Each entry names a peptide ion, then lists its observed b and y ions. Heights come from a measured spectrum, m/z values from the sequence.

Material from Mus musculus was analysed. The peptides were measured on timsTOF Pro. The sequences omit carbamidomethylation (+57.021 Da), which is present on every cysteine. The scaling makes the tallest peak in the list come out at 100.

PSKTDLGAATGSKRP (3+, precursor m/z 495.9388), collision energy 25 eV
313.187, 33% b3
323.188, 43% y6^2
350.187, 47% b7^2
358.706, 75% y7^2
385.706, 26% b8^2
394.225, 65% y8^2
400.267, 19% y3
414.235, 36% b4
421.224, 53% b9^2
422.735, 36% y9^2
471.748, 37% b10^2
479.277, 39% y10^2
487.299, 28% y4
500.259, 44% b11^2
529.262, 39% b5
536.791, 49% y11^2
544.320, 100% y5
587.315, 36% y12^2
607.822, 31% b13^2
642.346, 33% b6
645.368, 73% y6
651.362, 42% y13^2
685.873, 26% b14^2
694.878, 80% y14^2
699.367, 36% b7
716.405, 68% y7
770.404, 35% b8
787.442, 58% y8
841.441, 40% b9
844.464, 38% y9
957.548, 18% y10
999.511, 26% b11
1072.575, 32% y11

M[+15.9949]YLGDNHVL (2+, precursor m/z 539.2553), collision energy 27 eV
311.106, 88% b2
368.229, 32% y3
424.190, 11% b3
482.272, 58% y4
597.299, 24% y5
654.321, 95% y6
710.281, 58% b6
767.405, 100% y7
847.340, 33% b7
930.468, 66% y8

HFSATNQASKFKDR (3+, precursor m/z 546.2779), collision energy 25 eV
372.167, 40% b3
390.722, 67% y6^2
418.241, 43% y3
426.240, 48% y7^2
429.199, 47% b8^2
443.204, 45% b4
544.251, 69% b5
547.291, 100% y9^2
565.309, 33% y4
597.815, 49% y10^2
633.333, 38% y11^2
658.294, 47% b6
676.849, 73% y12^2
693.404, 57% y5
731.857, 64% b13^2
750.384, 66% y13^2
780.436, 45% y6
786.353, 16% b7
851.473, 67% y7
857.390, 42% b8

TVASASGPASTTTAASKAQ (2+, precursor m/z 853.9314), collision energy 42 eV
346.208, 100% y3
359.193, 45% b4
430.230, 47% b5
433.241, 41% y4
504.278, 65% y5
517.262, 35% b6
574.283, 66% b7
575.315, 8% y6
676.362, 68% y7
742.373, 13% b9
777.410, 40% y8
829.405, 17% b10
878.458, 50% y9
930.453, 38% b11
965.490, 28% y10
1031.500, 46% b12